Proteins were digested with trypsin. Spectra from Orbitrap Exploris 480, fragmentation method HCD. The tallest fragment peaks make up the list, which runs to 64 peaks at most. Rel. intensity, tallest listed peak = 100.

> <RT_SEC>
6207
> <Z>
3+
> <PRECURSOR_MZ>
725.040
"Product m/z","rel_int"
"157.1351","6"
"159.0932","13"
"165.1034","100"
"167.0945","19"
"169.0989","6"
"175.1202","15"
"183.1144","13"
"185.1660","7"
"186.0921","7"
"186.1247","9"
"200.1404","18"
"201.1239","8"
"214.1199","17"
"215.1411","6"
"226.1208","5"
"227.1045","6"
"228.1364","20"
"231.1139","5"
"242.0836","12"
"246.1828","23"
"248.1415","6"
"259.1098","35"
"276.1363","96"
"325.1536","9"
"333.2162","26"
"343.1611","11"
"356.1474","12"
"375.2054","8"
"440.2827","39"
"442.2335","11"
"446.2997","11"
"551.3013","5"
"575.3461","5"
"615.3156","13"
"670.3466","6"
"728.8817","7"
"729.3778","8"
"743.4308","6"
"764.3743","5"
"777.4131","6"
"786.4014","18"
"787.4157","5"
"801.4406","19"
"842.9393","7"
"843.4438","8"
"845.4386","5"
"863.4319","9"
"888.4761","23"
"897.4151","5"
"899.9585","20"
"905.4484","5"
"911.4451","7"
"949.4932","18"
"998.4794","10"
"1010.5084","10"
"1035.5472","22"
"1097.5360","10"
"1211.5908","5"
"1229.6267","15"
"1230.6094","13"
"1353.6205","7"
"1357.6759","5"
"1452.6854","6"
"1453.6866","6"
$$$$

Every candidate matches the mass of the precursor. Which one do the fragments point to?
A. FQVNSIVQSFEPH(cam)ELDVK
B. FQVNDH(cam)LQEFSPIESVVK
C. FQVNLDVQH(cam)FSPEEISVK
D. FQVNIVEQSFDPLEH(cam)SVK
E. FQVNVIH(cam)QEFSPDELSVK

FQVNLDVQH(cam)FSPEEISVK (C).

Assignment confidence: 90%
Matched peaks: [(246.1828, "y2 +VK"), (333.2162, "y3 +S"), (446.2997, "y4 +I"), (575.3461, "y5 +E"), (801.4406, "y7 +PE"), (888.4761, "y8 +S"), (1035.5472, "y9 +F"), (1229.6267, "y10 +H(cam)"), (615.3156, "y10++"), (1357.6759, "y11 +Q"), (728.8817, "y12++ +V"), (786.4014, "y13++ +D"), (842.9393, "y14++ +L"), (899.9585, "y15++ +N"), (949.4932, "y16++ +V"), (276.1363, "b2 +FQ"), (375.2054, "b3 +V"), (215.1411, "y4-NH3++"), (670.3466, "y11-H2O++"), (259.1098, "b2-NH3"), (248.1415, "a2"), (183.1144, "internal-IS-H2O"), (186.1247, "internal-VN-CO"), (200.1404, "internal-QV-CO"), (201.1239, "internal-IS"), (214.1199, "internal-VN"), (227.1045, "internal-PE"), (228.1364, "internal-QV"), (343.1611, "internal-NLD"), (356.1474, "internal-PEE"), (442.2335, "internal-VNLD"), (729.3778, "y12++ isotope"), (843.4438, "y14++ isotope")]